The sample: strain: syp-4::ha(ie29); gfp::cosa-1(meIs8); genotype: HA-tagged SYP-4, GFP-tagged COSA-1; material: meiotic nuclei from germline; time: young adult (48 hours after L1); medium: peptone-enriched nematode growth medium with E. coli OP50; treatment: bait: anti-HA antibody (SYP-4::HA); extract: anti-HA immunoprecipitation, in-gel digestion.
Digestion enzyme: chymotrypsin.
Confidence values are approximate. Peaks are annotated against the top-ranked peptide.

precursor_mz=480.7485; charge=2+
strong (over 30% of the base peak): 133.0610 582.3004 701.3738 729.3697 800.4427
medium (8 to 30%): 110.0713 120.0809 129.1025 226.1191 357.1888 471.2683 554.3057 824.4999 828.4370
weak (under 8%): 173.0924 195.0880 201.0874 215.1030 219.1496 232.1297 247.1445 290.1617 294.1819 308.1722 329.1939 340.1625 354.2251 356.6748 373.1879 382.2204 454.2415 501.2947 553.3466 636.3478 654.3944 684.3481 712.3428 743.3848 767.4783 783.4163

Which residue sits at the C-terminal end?
N = asparagine.

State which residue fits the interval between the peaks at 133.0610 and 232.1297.
The gap comes to 99.0687. The residue that fits is valine (V), residue mass 99.0684.

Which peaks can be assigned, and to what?
701.3738 -> a6; 582.3004 -> b5; 729.3697 -> b6; 800.4427 -> a7; 133.0610 -> y1; 120.0809 -> imm. F; 554.3057 -> a5; 357.1888 -> b3; 828.4370 -> b7; 226.1191 -> PQ internal; 219.1496 -> FV-CO internal; 232.1297 -> y2; 173.0924 -> a2; 201.0874 -> b2; 712.3428 -> b6-NH3; 215.1030 -> y2-NH3; 373.1879 -> PQF internal; 340.1625 -> b3-NH3; 454.2415 -> b4; 247.1445 -> FV internal; 382.2204 -> RPQ internal; 329.1939 -> a3; 356.6748 -> b6-NH3^2; 743.3848 -> y6-NH3

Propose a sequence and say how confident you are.
- AERPQFVN, almost certain, 99%

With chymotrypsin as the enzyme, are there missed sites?
The peptide has 1, after F6.

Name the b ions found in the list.
b2, b3, b4, b5, b6 and b7.

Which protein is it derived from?
Probable U2 small nuclear ribonucleoprotein A' (mog-2, Q9BLB6), residues 10 to 17.